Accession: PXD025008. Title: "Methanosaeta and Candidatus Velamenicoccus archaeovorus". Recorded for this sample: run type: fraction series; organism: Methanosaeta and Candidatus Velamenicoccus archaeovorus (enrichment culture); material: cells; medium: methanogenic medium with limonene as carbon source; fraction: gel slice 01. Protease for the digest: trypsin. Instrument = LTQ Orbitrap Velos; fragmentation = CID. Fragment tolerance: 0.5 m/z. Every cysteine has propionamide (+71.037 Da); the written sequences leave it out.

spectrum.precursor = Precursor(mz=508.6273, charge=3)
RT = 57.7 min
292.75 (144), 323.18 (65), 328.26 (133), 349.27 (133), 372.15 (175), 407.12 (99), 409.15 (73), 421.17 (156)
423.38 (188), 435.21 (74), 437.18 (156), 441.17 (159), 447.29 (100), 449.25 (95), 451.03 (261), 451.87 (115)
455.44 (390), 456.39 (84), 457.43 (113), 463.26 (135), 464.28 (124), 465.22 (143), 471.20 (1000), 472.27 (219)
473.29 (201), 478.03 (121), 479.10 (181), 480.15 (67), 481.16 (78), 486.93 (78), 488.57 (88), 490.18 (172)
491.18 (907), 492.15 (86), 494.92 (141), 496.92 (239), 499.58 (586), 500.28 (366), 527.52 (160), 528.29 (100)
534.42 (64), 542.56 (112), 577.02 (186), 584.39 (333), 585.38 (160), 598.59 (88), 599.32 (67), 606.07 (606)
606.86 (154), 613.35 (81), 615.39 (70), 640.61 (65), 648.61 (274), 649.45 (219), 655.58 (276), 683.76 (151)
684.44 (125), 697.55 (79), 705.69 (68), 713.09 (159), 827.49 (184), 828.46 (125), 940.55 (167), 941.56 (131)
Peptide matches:
#1 LDVISSPDILVQPK (prob. 99%)
Modified residues: none
Formula: C69H118N16O22
Error: -0.4 ppm
Bond coverage: 9 of 13
Observed mass: 1522.860 Da
Order not fixed by the main ion series: P7-D8, Q12-K14
Peaks accounted for:
mz,ion
328.26,b3
372.15,y3
441.17,b4
455.44,y8^2
471.20,y4
472.27,y4 M+1
527.52,b10^2
542.56,y10^2
577.02,b11^2
584.39,y5
585.38,y5 M+1
599.32,y11^2
615.39,b6
648.61,y12^2
705.69,y13^2
827.49,b8
828.46,b8 M+1
940.55,b9